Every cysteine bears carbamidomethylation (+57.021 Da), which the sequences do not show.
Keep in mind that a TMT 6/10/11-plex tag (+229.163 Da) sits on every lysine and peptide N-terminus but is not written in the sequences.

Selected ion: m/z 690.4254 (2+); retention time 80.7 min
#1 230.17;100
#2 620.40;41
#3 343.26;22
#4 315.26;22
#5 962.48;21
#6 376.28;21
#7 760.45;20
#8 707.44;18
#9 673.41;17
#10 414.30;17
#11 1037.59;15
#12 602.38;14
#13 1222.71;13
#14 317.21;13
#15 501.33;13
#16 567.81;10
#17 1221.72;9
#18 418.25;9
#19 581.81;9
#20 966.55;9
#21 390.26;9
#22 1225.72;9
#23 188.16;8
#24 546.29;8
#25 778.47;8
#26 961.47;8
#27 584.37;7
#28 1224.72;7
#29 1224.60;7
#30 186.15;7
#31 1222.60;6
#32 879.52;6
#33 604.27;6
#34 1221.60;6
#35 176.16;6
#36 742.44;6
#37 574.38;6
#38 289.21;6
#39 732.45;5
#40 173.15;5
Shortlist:
* IASTASPFK [99%]
Error: +9.9 ppm
Matched intensity: 67%
Bonds covered: 7 of 8
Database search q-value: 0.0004
Taxon: Desulfitobacterium hafniense
Termini: one end was not made by the enzyme
Order taken from the database: P7-F8
Assigned peaks:
#1 230.17;100 (whole tag)
#2 620.40;41 (y3)
#3 343.26;22 (b1)
#4 315.26;22 (a1)
#5 962.48;21 (unknown)
#6 376.28;21 (y1)
#7 760.45;20 (b6)
#8 707.44;18 (y4)
#9 673.41;17 (b5)
#10 414.30;17 (b2)
#11 1037.59;15 (y8)
#12 602.38;14 (b4)
#13 1222.71;13 (unknown)
#14 317.21;13 (unknown)
#15 501.33;13 (b3)
#16 567.81;10 (unknown)
#17 1221.72;9 (unknown)
#18 418.25;9 (unknown)
#19 581.81;9 (unknown)
#20 966.55;9 (y7)
#21 390.26;9 (unknown)
#22 1225.72;9 (unknown)
#23 188.16;8 (unknown)
#24 546.29;8 (unknown)
#25 778.47;8 (y5)
#26 961.47;8 (unknown)
#27 584.37;7 (b4-H2O)
#28 1224.72;7 (unknown)
#29 1224.60;7 (unknown)
#30 186.15;7 (unknown)
#31 1222.60;6 (unknown)
#32 879.52;6 (y6)
#33 604.27;6 (unknown)
#34 1221.60;6 (unknown)
#35 176.16;6 (unknown)
#36 742.44;6 (b6-H2O)
#37 574.38;6 (a4)
#38 289.21;6 (unknown)
#39 732.45;5 (a6)
#40 173.15;5 (unknown)

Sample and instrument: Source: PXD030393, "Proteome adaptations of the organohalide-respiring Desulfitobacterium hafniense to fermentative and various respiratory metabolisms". Source organism: Desulfitobacterium hafniense DCB-2. Proteins were digested with trypsin. MS instrument: Orbitrap Fusion Lumos | fragmentation: HCD.